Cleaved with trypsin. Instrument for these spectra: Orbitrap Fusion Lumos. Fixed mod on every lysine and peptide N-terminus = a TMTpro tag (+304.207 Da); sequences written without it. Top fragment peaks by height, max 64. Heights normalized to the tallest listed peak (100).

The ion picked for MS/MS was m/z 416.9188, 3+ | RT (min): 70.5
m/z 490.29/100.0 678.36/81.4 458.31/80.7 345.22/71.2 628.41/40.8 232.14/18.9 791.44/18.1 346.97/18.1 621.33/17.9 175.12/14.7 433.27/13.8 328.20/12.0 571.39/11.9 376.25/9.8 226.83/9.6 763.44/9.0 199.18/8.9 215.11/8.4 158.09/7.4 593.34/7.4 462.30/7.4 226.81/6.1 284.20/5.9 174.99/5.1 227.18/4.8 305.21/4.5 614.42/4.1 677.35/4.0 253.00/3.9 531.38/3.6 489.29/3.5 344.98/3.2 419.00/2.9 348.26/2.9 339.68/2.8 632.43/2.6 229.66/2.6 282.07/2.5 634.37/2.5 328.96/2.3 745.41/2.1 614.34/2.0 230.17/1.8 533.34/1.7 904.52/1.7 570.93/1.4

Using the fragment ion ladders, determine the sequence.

Converting the precursor at m/z 416.9188 (3+) to neutral mass gives 1247.735 Da.

Reading from the C-terminal end, the y series starts at water plus a proton (19.018):
y1 175.12: +156.10 = R
y2 232.14: +57.02 = G
y3 345.22: +113.08 = L/I
y4 458.31: +113.09 = L/I
y5 571.39: +113.08 = L/I
y6 628.41: +57.02 = G
MH+ minus the last y ion: 620.33 = residues not identified by this step

Beginning at a proton (1.007), read the b ions from the N-terminus:
b1 376.25: +375.24 = A with the terminal +304.21
b2 433.27: +57.02 = G
b3 490.29: +57.02 = G
b4 621.33: +131.04 = M
b5 678.36: +57.03 = G
b6 791.44: +113.08 = L/I
b7 904.52: +113.08 = L/I
From: last b ion; to: whole peptide (MH+ - H2O); difference: 326.21 = residues not identified by this step

Assigned peptide AGGMGLILGR, theoretical mass 1247.734 Da. The masses do not tell L from I, so that choice is not read from the ladders.

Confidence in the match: firm
Explained peaks: 158.09 y1-NH3+ | 175.12 y1+ | 199.18 internal LI-CO | 215.11 y2-NH3+ | 227.18 internal LI | 229.66 y4++ | 232.14 y2+ | 284.20 internal GLI | 305.21 tag ion | 328.20 y3-NH3+ | 345.22 y3+ | 348.26 a1+ | 376.25 b1+ | 433.27 b2+ | 458.31 y4+ | 462.30 a3+ | 490.29 b3+ | 571.39 y5+ | 593.34 a4+ | 621.33 b4+ | 628.41 y6+ | 678.36 b5+ | 763.44 a6+ | 791.44 b6+ | 904.52 b7+